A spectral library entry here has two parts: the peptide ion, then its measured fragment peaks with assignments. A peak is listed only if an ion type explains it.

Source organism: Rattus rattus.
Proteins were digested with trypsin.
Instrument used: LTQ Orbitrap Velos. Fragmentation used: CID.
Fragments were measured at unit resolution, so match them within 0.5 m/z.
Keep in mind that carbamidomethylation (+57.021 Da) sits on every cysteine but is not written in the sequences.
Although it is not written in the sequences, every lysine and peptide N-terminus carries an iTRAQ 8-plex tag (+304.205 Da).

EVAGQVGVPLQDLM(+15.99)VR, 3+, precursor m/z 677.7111
421.4 4 y3
434.4 4 b1
444.9 20 b6(2+)
494.5 96 y8(2+)
523.0 30 b8(2+)
533.4 7 b2
544.1 8 y9(2+)
572.4 4 y10(2+)
604.5 9 b3
649.4 12 y5
650.4 3 y5 M+1
714.5 3 y13(2+)
771.6 3 b5-18
777.5 13 y6
778.6 5 y6 M+1
789.6 22 b5
879.7 8 b14(2+)
888.6 9 b6
889.6 3 b6 M+1
929.4 10 b15(2+)
945.7 53 b7
946.6 15 b7 M+1
987.7 100 y8
988.6 41 y8 M+1
1044.7 53 b8
1045.7 17 b8 M+1
1143.7 6 y10
1144.7 3 y10 M+1
P(correct): 99%

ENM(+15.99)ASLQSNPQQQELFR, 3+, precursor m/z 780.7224
322.3 18 y2
348.5 7 b3(2+)
434.4 15 b1
435.4 19 y3
475.0 27 y7(2+)
523.5 88 y8(2+)
548.3 16 b2
564.4 22 y4
580.5 21 y9(2+)
582.6 8 b8-18(2+)
591.6 21 b8(2+)
624.1 11 y10(2+)
639.6 12 b9-18(2+)
692.5 32 y5
693.5 8 y5 M+1
695.4 18 b3
744.8 7 y12(2+)
820.5 37 y6
821.5 15 y6 M+1
825.3 13 b12(2+)
835.5 25 b5-18
853.5 36 b5
854.5 8 b5 M+1
948.7 19 y7
949.6 9 y7 M+1
953.8 22 b14(2+) or y16(2+)
966.6 39 b6
967.6 16 b6 M+1
1010.4 30 b15(2+)
1045.6 100 y8
1046.6 55 y8 M+1
1083.9 43 b16(2+)
1094.5 31 b7
1095.6 14 b7 M+1
1159.7 16 y9
1181.6 13 b8
1246.7 12 y10
1247.6 8 y10 M+1
1278.7 8 b9-17
1295.6 41 b9
1296.7 32 b9 M+1
P(correct): 99%

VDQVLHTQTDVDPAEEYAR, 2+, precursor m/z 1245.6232
404.3 3 b1
409.3 2 y3
519.3 15 b2
538.2 6 y4
647.4 10 b3
648.5 2 b3 M+1
718.5 3 a4
746.5 12 b4
747.5 3 b4 M+1
818.5 3 y7-17
835.5 100 y7
836.4 35 y7 M+1
859.6 11 b5
860.6 4 b5 M+1
950.5 3 y8
951.4 2 y8 M+1
968.6 4 a6
996.6 6 b6
997.6 2 b6 M+1
1049.5 10 y9
1050.5 5 y9 M+1
1079.7 2 b7-18
1097.7 2 b7
1164.5 2 y10
1165.6 2 y10 M+1
1308.7 2 b9-18
1376.7 3 y12-17
1377.7 2 y12-17 M+1
1393.6 2 y12
1423.7 2 b10-18
1441.7 12 b10
1442.7 7 b10 M+1
1494.6 9 y13
1495.6 6 y13 M+1
1540.7 3 b11
1541.8 2 b11 M+1
1613.7 2 y14-18
1631.6 9 y14
1632.7 7 y14 M+1
1637.7 7 b12-18
1655.7 41 b12
1656.7 33 b12 M+1
1744.8 6 y15
1745.7 6 y15 M+1
1954.0 2 y17-18
1954.9 4 y17-17
1955.9 3 y17-17 M+1
1971.9 3 y17
1972.9 4 y17 M+1
P(correct): 99%